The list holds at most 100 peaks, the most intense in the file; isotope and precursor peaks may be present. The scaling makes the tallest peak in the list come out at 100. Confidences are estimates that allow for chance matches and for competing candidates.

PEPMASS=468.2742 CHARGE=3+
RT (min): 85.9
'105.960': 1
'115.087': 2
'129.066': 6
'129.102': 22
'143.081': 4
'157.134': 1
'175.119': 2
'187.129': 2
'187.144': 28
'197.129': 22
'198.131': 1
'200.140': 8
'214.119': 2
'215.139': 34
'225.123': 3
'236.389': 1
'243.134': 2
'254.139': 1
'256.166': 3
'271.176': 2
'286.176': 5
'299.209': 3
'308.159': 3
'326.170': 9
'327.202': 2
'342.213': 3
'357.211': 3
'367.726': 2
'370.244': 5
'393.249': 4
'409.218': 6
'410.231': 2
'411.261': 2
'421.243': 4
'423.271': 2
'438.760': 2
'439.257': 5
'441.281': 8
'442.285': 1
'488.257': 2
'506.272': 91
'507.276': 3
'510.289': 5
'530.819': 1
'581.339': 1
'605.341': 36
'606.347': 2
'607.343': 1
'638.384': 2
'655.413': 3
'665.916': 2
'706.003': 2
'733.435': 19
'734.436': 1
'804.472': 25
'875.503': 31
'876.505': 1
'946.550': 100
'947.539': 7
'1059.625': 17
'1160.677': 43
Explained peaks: 175.119 y1, 409.218 y3, 506.272 y4, 605.341 y5, 733.435 y6, 804.472 y7, 875.503 y8, 946.550 y9, 1059.625 y10, 1160.677 y11, 243.134 b2, 488.257 y4-H2O, 225.123 b2-H2O, 326.170 b3-H2O, 439.257 b4-H2O, 510.289 b5-H2O, 215.139 a2, 115.087 internal-AA-CO, 143.081 internal-AA, 197.129 internal-VP, 200.140 internal-AK, 214.119 internal-AAA, 256.166 internal-IAA, 271.176 internal-AAK, 286.176 internal-TIA, 299.209 internal-AKV, 327.202 internal-IAAA, 342.213 internal-AAAK, 357.211 internal-TIAA, 370.244 internal-AAKV, 198.131 internal-VP isotope, 507.276 y4 isotope, 606.347 y5 isotope, 734.436 y6 isotope, 876.505 y8 isotope
Possible peptides:
* EITIAAAKVPSFR (confident, 99%)
Modifications: none
Formula: C64H107N17O18
Mass error: +2.0 ppm
Matched intensity: 82%
Backbone bonds with an ion: 10 of 12
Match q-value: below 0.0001

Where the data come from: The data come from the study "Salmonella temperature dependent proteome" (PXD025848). The sample was obtained from Salmonella enterica subsp. enterica serovar Typhimurium str. 14028S. The study examines how Salmonella Typhimurium adapts its proteome to growth outside the host, combining nutrient-rich (LB) or minimal (PCN) medium with growth temperatures from 8 °C to 37 °C. Whole-cell lysates of wild-type cultures at late-log phase were analysed by label-free quantification, with three biological replicates per condition. Each lower temperature was compared with 37 °C in the same medium. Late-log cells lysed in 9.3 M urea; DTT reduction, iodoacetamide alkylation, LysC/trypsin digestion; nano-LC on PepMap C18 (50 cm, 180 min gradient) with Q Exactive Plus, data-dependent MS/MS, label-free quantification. Digestion was done with trypsin.